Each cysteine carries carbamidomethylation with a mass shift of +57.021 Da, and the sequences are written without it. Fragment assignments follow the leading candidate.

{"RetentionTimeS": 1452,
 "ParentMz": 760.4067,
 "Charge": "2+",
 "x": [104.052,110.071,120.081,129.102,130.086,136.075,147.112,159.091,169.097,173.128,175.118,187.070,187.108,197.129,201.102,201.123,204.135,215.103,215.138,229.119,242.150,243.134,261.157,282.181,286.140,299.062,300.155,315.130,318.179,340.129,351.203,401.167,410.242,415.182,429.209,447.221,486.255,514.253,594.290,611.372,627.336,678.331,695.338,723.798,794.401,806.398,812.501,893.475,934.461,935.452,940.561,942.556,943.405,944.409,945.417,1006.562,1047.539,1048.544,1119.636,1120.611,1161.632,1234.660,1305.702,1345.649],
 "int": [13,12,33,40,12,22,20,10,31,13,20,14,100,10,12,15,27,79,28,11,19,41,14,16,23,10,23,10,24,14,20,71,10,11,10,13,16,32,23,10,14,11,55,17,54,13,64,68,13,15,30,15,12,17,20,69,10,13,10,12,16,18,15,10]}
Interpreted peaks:
120.081 → F immonium
129.102 → y1-H2O
130.086 → y1-NH3
147.112 → y1
173.128 → internal VT-CO
187.070 → internal AD
187.108 → a2
201.123 → internal VT
215.103 → b2
229.119 → internal DL
261.157 → y2
286.140 → b3
300.155 → internal ADL
318.179 → y3
401.167 → b4
429.209 → y4-H2O
447.221 → y4
486.255 → a5
514.253 → b5
594.290 → y5
627.336 → b6
695.338 → y6
794.401 → y7
893.475 → y8
1006.562 → y9
1119.636 → y10
1234.660 → y11
1305.702 → y12
ID: DVADLIVVTFEGNK, tentative, 50%; DVADIIVVTFEGNK, tentative, 50%
I/L variants: identical fragment masses.
Measured neutral mass: 1518.799 Da

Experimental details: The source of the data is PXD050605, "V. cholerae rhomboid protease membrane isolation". Species sampled: Vibrio cholerae O1 biovar El Tor str. N16961. Experimental condition: strain: N16961; material: membrane fraction; fraction: gel band 10. Protease used: trypsin. Instrument = Orbitrap Fusion Lumos.